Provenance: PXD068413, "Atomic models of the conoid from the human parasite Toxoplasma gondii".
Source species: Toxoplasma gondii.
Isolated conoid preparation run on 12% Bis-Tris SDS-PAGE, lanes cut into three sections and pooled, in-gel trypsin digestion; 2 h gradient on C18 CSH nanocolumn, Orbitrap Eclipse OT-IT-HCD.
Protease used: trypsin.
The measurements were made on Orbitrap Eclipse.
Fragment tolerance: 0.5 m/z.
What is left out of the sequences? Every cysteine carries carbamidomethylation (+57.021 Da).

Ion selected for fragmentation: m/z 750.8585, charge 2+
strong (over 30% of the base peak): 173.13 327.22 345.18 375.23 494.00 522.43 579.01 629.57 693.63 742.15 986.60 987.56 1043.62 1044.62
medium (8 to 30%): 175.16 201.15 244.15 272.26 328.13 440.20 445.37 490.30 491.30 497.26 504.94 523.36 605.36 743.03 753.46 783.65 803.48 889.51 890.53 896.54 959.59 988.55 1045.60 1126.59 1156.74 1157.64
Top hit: DGATLGPHFDDSLR
Confidence: confident, 99%
PTMs: none
Monoisotopic mass: 1499.7005 Da
Precursor mass error: +1.3 ppm
Intensity explained: 85%
Cleavages seen: 11 of 13
From protein: Uncharacterized protein (TGME49_225020, S8G5Q1)
Position in protein: 333-346
Stretches of unproven order: H8-F9, S12-L13
Assigned peaks: b(2)+ = 173.13, y(1)+ = 175.16, b(3)+ = 244.15, b(4)-H2O+ = 327.22, b(4)+ = 345.18, y(3)+ = 375.23, b(5)-H2O+ = 440.20, y(7)++ = 445.37, y(4)+ = 490.30, y(4)+ isotope = 491.30, y(8)++ = 494.00, b(6)-H2O+ = 497.26, y(9)++ = 522.43, y(10)++ = 579.01, y(5)+ = 605.36, y(11)++ = 629.57, y(13)++ = 693.63, precursor-H2O++ = 742.15, y(7)+ = 889.51, y(7)+ isotope = 890.53, b(9)+ = 896.54, y(8)+ = 986.60, y(8)+ isotope = 987.56, y(9)+ = 1043.62, y(9)+ isotope = 1044.62, b(11)+ = 1126.59, y(10)+ = 1156.74, y(10)+ isotope = 1157.64